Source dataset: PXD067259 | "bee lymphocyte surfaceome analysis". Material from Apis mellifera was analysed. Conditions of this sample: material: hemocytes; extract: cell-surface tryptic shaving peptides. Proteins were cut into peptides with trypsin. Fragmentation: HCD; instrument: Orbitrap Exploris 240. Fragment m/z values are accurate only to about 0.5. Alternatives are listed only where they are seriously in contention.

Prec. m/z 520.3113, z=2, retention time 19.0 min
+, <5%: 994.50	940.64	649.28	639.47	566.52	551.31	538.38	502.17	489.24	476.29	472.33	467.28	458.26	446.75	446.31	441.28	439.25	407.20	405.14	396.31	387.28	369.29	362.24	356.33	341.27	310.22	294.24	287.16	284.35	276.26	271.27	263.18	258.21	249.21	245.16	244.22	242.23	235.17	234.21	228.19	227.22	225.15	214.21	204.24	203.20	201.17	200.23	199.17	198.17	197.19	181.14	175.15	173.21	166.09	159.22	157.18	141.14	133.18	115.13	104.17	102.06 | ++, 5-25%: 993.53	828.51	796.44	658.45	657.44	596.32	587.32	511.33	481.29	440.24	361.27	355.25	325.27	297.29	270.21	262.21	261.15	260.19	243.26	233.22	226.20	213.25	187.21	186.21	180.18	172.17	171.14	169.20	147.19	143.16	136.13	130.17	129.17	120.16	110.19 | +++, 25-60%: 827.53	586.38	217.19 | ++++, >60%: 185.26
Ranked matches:
  VIGIAPQVDK	firm
Chemical formula: C47H82N12O14
Theoretical neutral mass: 1038.6073 Da
Bond coverage: 9 of 9
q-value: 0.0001
Observed mass: 1038.608 Da
Order not shown by the fragments: none
Labelled peaks: y1 (147.19), y2 (262.21), y3 (361.27), y4 (489.24), y5 (586.38), y6 (657.44), y8 (827.53), y9 (940.64), b2 (213.25), b3 (270.21), y1-H2O (129.17), y2-NH3 (245.16), y4-NH3 (472.33), y6-H2O (639.47), a2 (185.26), a3 (242.23), y3 13C (362.24), y5 13C (587.32), y6 13C (658.45), y8 13C (828.51)